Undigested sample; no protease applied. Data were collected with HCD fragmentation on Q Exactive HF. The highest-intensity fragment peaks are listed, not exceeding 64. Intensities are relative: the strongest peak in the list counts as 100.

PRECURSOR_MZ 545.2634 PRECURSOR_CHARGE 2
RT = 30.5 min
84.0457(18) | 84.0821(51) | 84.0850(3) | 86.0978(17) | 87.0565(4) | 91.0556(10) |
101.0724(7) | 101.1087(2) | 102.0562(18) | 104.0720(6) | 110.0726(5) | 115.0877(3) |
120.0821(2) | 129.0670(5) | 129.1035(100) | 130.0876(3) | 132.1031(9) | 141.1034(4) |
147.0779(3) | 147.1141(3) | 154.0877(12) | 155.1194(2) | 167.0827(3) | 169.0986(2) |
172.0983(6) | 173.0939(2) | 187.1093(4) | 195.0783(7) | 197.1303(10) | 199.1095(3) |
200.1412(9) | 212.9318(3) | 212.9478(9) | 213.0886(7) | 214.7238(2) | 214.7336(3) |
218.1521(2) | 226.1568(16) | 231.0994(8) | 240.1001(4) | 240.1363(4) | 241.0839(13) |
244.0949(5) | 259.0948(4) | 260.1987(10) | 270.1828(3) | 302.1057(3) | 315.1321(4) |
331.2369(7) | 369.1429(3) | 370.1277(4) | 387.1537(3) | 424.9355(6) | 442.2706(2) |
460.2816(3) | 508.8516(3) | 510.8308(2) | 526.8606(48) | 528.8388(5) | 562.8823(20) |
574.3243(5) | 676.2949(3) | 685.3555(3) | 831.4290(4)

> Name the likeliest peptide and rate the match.
EEEQNEAKL - 0.99

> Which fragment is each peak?
  84.0457 imm(E-H2O)
  84.0821 imm(K-NH3)
  86.0978 imm(L/I)
  87.0565 imm(N)
  101.0724 imm(Q)
  101.1087 imm(K)
  102.0562 a1+
  132.1031 y1+
  231.0994 a2+
  241.0839 b2-H2O+
  259.0948 b2+
  260.1987 y2+
  331.2369 y3+
  370.1277 b3-H2O+
  442.2706 y4-H2O+
  460.2816 y4+
  574.3243 y5+
  685.3555 y6-NH3+
  831.4290 y7+

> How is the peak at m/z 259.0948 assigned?
The peak at m/z 259.0948 is assigned to b2+, which represents the first 2 residues (EE), charge 1+.

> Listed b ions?
b2.

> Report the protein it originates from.
NEDD8 ultimate buster 1 (NUB1, Q9Y5A7), residues 173 to 181.

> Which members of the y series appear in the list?
y1, y2, y3, y4, y5 and y7.